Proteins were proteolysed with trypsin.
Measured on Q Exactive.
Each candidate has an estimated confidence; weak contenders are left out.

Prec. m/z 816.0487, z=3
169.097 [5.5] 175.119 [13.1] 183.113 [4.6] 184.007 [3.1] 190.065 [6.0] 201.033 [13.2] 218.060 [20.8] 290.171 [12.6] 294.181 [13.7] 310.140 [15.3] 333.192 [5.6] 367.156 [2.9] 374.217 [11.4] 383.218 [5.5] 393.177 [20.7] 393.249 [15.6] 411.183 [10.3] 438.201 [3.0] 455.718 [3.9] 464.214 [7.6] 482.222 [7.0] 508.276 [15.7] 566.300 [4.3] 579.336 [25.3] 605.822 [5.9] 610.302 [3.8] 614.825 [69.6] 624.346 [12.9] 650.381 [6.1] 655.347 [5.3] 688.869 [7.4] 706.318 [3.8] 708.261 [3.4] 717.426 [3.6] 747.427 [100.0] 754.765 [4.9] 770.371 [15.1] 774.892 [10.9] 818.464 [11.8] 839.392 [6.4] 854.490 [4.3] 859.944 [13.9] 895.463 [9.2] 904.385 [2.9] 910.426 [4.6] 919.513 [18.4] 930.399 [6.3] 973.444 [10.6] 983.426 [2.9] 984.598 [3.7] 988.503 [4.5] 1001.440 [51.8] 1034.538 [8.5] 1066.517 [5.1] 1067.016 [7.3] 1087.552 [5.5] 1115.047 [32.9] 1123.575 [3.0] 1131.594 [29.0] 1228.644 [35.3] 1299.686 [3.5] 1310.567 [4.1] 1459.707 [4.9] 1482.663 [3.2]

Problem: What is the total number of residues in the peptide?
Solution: It has 23 residues.

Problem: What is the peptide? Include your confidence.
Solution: GC(+57.02)PPVVDFDC(+57.02)APPDTAPAPVAHR (0.99)

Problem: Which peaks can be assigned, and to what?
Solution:
internal-AP 169.10
y1 175.12
a2 190.07
b2 218.06
y5++ 290.17
internal-PPV 294.18
internal-PPD 310.14
y7++ 374.22
y3 383.22
internal-PPVV 393.25
internal-PPDTA 482.22
internal-PPVVD 508.28
y11++ 566.30
y5 579.34
y12-H2O++ 605.82
b6 610.30
y12++ 614.83
internal-PPVVDF 655.35
y7 747.43
y8 818.46
y9 919.51
y10 1034.54
y20++ 1066.52
y20++ isotope 1067.02
y21++ 1115.05
y11 1131.59
y12 1228.64
y13 1299.69
y14 1459.71

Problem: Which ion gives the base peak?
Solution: You are looking at y7 at m/z 747.427, which corresponds to the last 7 residues (PAPVAHR), charge 1+.

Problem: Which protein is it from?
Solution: DUF1704 domain-containing protein (FRAAL5442, Q0REN3), residues 22 to 44.

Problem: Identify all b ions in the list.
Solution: b2 and b6.